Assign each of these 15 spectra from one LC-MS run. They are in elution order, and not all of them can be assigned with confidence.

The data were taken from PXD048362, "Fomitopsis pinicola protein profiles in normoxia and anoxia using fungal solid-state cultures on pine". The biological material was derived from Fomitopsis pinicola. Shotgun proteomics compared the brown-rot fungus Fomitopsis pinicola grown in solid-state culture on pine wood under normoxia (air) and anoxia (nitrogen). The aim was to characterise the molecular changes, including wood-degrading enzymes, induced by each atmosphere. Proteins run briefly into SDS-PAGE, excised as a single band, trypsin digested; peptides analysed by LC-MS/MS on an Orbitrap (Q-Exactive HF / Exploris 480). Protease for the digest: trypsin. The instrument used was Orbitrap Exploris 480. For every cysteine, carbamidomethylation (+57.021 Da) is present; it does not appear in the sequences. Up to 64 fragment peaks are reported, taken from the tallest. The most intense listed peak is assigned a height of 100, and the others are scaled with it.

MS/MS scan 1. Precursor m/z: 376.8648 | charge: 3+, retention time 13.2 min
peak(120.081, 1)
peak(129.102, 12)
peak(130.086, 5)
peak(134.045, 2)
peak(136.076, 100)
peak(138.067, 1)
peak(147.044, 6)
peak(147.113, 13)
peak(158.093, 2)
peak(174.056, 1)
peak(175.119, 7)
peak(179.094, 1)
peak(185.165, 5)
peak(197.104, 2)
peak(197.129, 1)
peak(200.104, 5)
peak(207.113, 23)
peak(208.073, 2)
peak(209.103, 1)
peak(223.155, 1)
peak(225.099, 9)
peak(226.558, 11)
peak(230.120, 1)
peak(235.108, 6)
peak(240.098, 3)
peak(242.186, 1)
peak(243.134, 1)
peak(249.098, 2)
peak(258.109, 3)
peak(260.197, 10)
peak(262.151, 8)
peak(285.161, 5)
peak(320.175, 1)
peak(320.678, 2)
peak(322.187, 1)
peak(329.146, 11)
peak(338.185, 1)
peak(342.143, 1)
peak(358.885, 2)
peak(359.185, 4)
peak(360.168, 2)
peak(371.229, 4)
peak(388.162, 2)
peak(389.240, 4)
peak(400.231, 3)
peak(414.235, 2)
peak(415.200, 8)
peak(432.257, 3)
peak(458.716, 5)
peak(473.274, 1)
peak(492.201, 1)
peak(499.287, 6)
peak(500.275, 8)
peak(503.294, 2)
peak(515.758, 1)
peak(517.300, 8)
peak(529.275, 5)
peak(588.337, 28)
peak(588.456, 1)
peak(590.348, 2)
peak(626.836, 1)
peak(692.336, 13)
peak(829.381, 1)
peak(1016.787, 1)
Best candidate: VISHYEQPR
How sure: 99%
Theoretical neutral mass: 1127.5724 Da
Peak assignments:
Imm-Y	136.076
y(1)-NH3+	158.093
y(1)+	175.119
a(2)+	185.165
int. SHY	388.162
y(3)+	400.231
y(6)++	415.200
y(7)++	458.716
y(4)+	529.275
y(5)+	692.336

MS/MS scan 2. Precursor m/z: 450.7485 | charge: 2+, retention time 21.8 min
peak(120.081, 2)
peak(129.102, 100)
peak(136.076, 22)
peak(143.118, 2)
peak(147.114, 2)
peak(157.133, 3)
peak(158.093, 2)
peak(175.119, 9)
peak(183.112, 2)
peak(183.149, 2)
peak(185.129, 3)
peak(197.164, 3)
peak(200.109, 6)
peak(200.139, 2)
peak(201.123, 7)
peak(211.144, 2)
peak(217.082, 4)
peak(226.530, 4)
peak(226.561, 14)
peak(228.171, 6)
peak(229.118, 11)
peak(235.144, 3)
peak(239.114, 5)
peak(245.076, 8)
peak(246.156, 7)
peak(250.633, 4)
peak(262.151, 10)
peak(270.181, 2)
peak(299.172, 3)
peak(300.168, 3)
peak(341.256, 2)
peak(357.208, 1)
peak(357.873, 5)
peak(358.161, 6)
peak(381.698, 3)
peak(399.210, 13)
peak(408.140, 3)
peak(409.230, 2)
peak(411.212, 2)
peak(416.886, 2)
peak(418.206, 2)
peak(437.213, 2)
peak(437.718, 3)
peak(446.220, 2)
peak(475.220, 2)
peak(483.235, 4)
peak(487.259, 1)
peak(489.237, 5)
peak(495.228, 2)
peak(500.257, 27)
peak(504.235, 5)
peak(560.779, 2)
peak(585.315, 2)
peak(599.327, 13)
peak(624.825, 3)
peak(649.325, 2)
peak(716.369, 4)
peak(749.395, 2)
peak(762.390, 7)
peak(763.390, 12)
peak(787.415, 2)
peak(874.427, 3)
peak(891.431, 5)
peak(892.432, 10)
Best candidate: LANLAGDAR
How sure: 90%
Theoretical neutral mass: 899.4825 Da
Peak assignments:
a(2)+	157.133
y(1)-NH3+	158.093
y(1)+	175.119
b(2)+	185.129
y(2)+	246.156
b(3)+	299.172
y(4)+	418.206
y(5)+	489.237
y(7)+	716.369
Likely co-fragmented peptide: VKIDEYVTHSR, charge 3, m/z 449.57; its peaks: b(2)+ 228.171, y(2)+ 262.151, b(3)+ 341.256, y(3)+ 399.210, y(4)+ 500.257, y(5)+ 599.327, y(6)+ 762.390, y(7)+ 891.431

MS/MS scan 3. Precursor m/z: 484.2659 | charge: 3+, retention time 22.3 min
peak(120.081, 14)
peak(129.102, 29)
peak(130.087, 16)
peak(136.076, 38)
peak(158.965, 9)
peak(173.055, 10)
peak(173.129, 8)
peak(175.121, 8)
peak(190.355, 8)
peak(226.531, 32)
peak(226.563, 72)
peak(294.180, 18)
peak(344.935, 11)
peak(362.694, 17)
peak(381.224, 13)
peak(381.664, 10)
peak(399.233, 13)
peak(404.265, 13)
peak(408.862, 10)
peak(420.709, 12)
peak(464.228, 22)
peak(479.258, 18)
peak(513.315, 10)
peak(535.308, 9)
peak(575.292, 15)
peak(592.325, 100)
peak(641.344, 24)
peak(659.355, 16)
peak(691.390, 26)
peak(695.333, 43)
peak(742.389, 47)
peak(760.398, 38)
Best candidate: ELRPYTVGMTRK
How sure: 99%
Theoretical neutral mass: 1449.7762 Da
Source protein: Beta-mannosidase B (FOMPIDRAFT_49536, S8EJV5)
Peak assignments:
y(1)-H2O+	129.102
y(1)-NH3+	130.087
Imm-Y	136.076
b(3)-H2O+	381.224
b(3)+	399.233
y(3)+	404.265
b(4)-NH3+	479.258
y(4)+	535.308
y(5)-NH3+	575.292
y(5)+	592.325
b(5)-H2O+	641.344
b(5)+	659.355
y(6)+	691.390
b(6)-H2O+	742.389
b(6)+	760.398

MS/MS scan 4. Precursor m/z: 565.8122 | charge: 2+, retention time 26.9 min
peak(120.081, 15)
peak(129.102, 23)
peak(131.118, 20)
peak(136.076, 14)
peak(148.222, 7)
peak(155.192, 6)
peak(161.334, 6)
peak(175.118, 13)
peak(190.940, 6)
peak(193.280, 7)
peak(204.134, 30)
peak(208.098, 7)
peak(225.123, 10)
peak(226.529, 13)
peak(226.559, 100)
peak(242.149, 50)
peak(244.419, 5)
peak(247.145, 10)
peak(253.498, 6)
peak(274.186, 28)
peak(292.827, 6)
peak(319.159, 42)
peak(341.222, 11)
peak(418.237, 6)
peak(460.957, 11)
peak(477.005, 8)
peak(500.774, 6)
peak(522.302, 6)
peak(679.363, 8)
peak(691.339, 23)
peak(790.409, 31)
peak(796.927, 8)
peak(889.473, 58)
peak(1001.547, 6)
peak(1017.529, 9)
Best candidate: IQVVSNTDVR
How sure: 99%
Theoretical neutral mass: 1129.6091 Da
Source protein: Clathrin adaptor mu subunit (FOMPIDRAFT_151657, S8F7H6)
Peak assignments:
y(1)+	175.118
b(2)-NH3+	225.123
b(2)+	242.149
y(2)+	274.186
b(3)+	341.222
y(6)+	691.339
y(7)+	790.409
y(8)+	889.473
y(9)+	1017.529

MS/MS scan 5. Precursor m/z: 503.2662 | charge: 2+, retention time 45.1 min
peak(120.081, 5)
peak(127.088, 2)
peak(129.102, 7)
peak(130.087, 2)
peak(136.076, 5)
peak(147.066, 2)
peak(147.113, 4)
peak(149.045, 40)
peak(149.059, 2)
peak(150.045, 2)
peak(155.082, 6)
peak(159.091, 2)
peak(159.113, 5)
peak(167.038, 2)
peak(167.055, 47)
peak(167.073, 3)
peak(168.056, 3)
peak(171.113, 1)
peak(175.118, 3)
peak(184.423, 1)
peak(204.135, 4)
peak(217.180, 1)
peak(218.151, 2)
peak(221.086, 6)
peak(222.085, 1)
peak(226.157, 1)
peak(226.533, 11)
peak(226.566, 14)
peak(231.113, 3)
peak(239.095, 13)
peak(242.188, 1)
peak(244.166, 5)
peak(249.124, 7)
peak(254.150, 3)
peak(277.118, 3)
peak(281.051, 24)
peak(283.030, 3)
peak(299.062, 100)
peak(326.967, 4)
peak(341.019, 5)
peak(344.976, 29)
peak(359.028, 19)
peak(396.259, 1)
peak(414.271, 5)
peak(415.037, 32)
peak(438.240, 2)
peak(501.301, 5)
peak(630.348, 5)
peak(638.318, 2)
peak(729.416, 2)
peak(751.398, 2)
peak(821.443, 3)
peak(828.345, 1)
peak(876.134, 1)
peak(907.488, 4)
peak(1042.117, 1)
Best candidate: EFVESPLGK
How sure: 90%
Theoretical neutral mass: 1004.5179 Da
Source protein: Carnitine O-acetyltransferase, mitochondrial (FOMPIDRAFT_1025351, S8DZF3)
Peak assignments:
Imm-F	120.081
y(1)-H2O+	129.102
y(1)-NH3+	130.087
y(1)+	147.113
y(2)+	204.135
a(2)+	249.124
b(2)+	277.118
y(4)-H2O+	396.259
y(4)+	414.271
y(5)+	501.301
y(6)+	630.348
y(7)+	729.416

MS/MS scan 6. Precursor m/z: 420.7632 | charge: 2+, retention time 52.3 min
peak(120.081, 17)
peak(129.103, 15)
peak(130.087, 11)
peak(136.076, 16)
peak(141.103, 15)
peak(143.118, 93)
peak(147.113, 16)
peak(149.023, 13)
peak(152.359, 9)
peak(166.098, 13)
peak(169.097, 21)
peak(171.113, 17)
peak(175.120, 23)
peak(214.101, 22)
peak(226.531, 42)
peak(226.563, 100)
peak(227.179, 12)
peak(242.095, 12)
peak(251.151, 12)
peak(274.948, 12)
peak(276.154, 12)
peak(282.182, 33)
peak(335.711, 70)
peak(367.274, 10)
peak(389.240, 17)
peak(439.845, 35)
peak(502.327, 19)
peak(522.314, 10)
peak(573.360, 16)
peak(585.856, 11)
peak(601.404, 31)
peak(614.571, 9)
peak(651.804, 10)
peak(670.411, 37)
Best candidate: GLPALLEK
How sure: 99%
Theoretical neutral mass: 839.5117 Da
Peak assignments:
y(1)-H2O+	129.103
y(1)-NH3+	130.087
a(2)+	143.118
y(1)+	147.113
b(2)+	171.113
y(2)+	276.154
int. LPA	282.182
y(6)++	335.711
y(3)+	389.240
y(4)+	502.327
y(5)+	573.360
y(6)+	670.411

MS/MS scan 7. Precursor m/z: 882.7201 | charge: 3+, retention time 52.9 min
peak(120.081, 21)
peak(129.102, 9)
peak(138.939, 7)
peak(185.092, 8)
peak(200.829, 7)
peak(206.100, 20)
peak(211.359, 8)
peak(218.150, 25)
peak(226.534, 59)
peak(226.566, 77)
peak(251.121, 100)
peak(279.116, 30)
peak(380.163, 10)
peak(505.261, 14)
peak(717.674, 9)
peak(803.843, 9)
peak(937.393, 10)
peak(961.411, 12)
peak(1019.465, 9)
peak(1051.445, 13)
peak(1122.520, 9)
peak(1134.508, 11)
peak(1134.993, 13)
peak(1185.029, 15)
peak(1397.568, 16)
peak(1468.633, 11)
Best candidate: MFTTEVQFGHAGSMANSDTETADAK
How sure: 90%
Theoretical neutral mass: 2645.1374 Da
Source protein: ATP citrate synthase (FOMPIDRAFT_1136654, S8F2S2)
Peak assignments:
Imm-F	120.081
y(1)-H2O+	129.102
y(2)+	218.150
a(2)+	251.121
b(2)+	279.116
b(3)+	380.163
y(5)+	505.261
y(9)+	937.393
y(10)+	1051.445
y(14)+	1397.568
y(15)+	1468.633

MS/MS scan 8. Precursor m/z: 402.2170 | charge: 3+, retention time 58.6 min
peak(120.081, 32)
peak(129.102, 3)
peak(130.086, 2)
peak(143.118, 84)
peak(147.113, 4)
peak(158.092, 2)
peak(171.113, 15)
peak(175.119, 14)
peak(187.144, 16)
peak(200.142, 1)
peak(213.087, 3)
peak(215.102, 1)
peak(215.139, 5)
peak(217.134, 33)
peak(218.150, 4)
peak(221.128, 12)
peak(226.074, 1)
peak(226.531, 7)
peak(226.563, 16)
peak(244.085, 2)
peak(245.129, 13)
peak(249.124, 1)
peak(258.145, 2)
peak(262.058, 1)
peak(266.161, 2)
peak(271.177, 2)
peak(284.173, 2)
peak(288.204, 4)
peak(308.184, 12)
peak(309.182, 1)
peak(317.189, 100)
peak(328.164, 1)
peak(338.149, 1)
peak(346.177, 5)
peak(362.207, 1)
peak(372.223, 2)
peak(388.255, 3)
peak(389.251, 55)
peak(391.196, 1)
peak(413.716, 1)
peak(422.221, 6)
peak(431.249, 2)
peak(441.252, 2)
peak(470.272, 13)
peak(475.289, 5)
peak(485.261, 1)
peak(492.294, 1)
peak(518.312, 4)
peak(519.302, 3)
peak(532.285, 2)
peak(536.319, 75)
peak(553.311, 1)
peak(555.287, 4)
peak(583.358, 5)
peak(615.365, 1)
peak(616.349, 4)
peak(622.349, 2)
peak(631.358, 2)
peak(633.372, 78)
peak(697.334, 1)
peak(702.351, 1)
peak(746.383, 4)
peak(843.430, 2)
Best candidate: TLFPDVTFHK
How sure: 90%
Theoretical neutral mass: 1203.6288 Da
Peak assignments:
Imm-F	120.081
y(1)-H2O+	129.102
y(1)-NH3+	130.086
y(1)+	147.113
a(2)+	187.144
b(2)+	215.139
y(2)-H2O+	266.161
y(2)+	284.173
b(3)+	362.207
y(7)++	422.221
b(4)-H2O+	441.252
y(4)+	532.285
y(5)+	631.358
y(6)+	746.383
y(7)+	843.430

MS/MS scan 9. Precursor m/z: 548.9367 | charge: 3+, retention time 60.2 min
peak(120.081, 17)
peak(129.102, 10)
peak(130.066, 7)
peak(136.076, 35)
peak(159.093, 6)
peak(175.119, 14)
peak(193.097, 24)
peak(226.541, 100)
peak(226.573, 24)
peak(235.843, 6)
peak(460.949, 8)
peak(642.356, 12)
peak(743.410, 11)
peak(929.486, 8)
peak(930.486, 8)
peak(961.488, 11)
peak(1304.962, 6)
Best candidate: GYNMIHWTPLQER
How sure: 90%
Theoretical neutral mass: 1643.7878 Da
Peak assignments:
Imm-Y	136.076
Imm-W	159.093
y(1)+	175.119
a(2)+	193.097
y(5)+	642.356
y(6)+	743.410
y(7)+	929.486
y(7)+ M+1	930.486

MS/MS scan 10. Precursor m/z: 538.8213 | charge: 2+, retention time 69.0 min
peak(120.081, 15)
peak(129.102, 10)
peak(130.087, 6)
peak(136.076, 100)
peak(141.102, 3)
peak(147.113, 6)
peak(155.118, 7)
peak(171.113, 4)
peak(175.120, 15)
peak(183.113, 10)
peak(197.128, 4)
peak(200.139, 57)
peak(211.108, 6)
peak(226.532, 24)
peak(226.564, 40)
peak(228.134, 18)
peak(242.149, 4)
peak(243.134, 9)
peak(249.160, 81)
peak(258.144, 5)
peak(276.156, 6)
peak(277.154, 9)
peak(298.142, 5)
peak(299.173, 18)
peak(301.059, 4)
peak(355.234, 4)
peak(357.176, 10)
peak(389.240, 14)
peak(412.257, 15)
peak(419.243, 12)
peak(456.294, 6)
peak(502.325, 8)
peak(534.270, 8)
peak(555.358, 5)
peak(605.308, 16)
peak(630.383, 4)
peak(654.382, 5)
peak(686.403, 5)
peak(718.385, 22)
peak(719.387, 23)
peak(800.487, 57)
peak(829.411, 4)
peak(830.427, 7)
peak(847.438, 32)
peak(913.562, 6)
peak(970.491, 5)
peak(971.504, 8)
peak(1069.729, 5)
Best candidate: YIGLQILEK
How sure: 99%
Theoretical neutral mass: 1075.6277 Da
Peak assignments:
y(1)-H2O+	129.102
y(1)-NH3+	130.087
Imm-Y	136.076
y(1)+	147.113
int. IG	171.113
int. LQ	242.149
int. LE	243.134
a(2)+	249.160
y(2)-H2O+	258.144
y(2)+	276.156
b(2)+	277.154
int. GLQ	299.173
int. LQI	355.234
y(3)+	389.240
int. IGLQ	412.257
y(4)+	502.325
y(5)+	630.383
y(7)+	800.487

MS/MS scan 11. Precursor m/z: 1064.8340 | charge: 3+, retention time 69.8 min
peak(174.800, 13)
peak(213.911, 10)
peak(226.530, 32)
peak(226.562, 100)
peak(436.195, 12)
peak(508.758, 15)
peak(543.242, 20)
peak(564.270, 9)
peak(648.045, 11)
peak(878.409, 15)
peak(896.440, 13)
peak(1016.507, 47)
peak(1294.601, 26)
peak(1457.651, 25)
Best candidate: ISSTTGSYVPSGAETPTVYYDPNQLQDSSK
How sure: 60%
Peak assignments:
y(9)++	508.758
int. PSGAET	543.242
y(5)+	564.270
b(9)+	896.440
y(9)+	1016.507
y(11)+	1294.601
y(12)+	1457.651

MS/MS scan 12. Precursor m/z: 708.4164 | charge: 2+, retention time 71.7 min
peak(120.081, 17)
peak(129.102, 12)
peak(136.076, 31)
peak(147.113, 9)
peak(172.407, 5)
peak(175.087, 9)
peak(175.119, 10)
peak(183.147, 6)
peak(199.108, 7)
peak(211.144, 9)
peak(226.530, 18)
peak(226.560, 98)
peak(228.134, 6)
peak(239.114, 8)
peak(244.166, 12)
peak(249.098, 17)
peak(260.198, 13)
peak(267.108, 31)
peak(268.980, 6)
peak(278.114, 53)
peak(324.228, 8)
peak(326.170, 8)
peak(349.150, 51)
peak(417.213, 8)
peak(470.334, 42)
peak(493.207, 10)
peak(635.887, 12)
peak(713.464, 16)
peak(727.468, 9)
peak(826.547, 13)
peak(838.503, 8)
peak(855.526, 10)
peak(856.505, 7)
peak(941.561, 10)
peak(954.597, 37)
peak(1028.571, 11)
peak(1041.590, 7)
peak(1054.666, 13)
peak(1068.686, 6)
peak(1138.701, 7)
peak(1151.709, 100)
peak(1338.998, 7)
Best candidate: YNAIVQSGIPILK
How sure: 99%
Theoretical neutral mass: 1414.8184 Da
Peak assignments:
y(1)-H2O+	129.102
Imm-Y	136.076
y(1)+	147.113
y(2)+	260.198
b(2)+	278.114
int. IPI	324.228
b(3)+	349.150
y(4)+	470.334
y(7)+	727.468
y(8)-NH3+	838.503
y(8)+	855.526
y(9)+	954.597
y(11)+	1138.701

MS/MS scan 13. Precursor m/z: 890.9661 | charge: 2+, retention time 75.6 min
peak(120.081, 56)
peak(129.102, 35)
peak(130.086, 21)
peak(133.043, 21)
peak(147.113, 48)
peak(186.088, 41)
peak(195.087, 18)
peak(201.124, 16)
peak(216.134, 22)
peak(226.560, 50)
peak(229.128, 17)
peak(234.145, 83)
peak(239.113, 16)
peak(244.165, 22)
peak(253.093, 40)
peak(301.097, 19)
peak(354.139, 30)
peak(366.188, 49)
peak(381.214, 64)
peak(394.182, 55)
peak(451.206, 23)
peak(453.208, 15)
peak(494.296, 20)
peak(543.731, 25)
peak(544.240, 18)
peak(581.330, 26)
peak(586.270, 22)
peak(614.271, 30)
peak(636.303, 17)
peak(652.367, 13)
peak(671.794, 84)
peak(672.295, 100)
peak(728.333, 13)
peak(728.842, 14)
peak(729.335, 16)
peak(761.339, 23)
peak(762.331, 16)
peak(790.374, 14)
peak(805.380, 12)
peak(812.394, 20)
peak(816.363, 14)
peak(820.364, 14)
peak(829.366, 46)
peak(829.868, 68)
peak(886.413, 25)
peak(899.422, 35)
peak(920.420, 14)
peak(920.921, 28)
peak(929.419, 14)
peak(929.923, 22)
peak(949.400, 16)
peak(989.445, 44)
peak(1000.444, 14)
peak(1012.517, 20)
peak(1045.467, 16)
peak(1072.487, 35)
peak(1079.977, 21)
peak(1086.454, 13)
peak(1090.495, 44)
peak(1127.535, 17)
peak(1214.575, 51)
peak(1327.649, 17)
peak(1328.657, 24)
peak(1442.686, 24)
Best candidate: GPSGPATWILSEGGQVPK
How sure: 60%
Peak assignments:
y(1)-H2O+	129.102
y(1)-NH3+	130.086
y(1)+	147.113
y(2)+	244.165

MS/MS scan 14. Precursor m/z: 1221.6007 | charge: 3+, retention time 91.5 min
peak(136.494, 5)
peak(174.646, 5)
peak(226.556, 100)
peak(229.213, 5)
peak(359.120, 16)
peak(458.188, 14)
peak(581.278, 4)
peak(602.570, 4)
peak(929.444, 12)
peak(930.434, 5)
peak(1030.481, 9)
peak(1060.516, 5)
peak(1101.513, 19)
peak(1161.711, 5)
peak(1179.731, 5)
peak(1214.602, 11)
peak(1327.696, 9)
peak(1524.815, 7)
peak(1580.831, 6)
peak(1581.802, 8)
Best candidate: DGDAVVGVEYVNNGKTETAYGPVILATGGYAADFTK
How sure: 60%
Peak assignments:
b(4)+	359.120
b(5)+	458.188
y(9)+	929.444
y(10)+	1030.481
y(11)+	1101.513
y(12)+	1214.602
y(13)+	1327.696
y(16)+	1580.831

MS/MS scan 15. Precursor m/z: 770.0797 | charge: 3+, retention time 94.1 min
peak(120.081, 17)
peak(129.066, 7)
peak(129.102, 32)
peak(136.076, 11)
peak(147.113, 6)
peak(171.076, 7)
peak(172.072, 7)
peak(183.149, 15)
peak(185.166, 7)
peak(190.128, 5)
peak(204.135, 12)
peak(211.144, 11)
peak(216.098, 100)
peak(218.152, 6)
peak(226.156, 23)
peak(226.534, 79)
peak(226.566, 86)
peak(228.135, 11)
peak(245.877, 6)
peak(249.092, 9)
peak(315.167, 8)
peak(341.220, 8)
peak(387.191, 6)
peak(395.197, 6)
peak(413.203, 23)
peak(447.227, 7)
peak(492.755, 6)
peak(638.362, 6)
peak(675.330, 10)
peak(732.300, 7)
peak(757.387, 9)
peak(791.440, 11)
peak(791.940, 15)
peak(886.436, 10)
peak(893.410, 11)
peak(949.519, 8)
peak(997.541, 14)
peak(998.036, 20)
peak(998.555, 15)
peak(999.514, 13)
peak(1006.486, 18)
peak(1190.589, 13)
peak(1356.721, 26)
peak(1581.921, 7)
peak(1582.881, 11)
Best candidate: TNVPLSDPKPFLLEFSSFAAK
How sure: 90%
Theoretical neutral mass: 2307.2151 Da
Source protein: L-dopachrome isomerase (FOMPIDRAFT_96354, S8EMF0)
Peak assignments:
Imm-F	120.081
y(1)-H2O+	129.102
y(1)+	147.113
b(2)+	216.098
y(2)+	218.152
b(3)+	315.167
b(4)-NH3+	395.197
int. PLSD	413.203
y(7)+	757.387
y(14)++	791.440
y(14)++ M+1	791.940
y(8)+	886.436
y(18)++	997.541
y(18)++ M+1	998.036
y(9)+	999.514
y(12)+	1356.721